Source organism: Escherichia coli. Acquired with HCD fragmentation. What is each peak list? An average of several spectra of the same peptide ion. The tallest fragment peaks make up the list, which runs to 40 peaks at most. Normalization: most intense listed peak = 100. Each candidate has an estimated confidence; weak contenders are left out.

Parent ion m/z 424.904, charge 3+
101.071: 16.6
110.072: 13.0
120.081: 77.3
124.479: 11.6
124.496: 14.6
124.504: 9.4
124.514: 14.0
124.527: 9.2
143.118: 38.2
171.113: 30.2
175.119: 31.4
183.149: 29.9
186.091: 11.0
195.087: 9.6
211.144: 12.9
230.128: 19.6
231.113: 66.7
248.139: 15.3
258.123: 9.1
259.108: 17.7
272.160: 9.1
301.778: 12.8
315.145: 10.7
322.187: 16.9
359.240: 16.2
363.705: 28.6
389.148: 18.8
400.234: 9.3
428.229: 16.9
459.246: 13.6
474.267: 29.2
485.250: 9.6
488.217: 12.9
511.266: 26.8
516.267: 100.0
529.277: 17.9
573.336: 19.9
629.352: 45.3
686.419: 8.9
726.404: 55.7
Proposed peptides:
1. MEQVVIVDAIR - strong, 90%
Elemental formula: C55H97N15O17S
Calculated monoisotopic mass: 1271.6908 Da
Explained intensity: 16%
Order not fixed by the main ion series: M1-Q3, A9-I10
Interpreted peaks: 175.12 is y1 | 359.24 is y3 | 474.27 is y4 | 573.34 is y5 | 686.42 is y6 | 389.15 is b3 | 488.22 is b4 | 101.07 is imm Q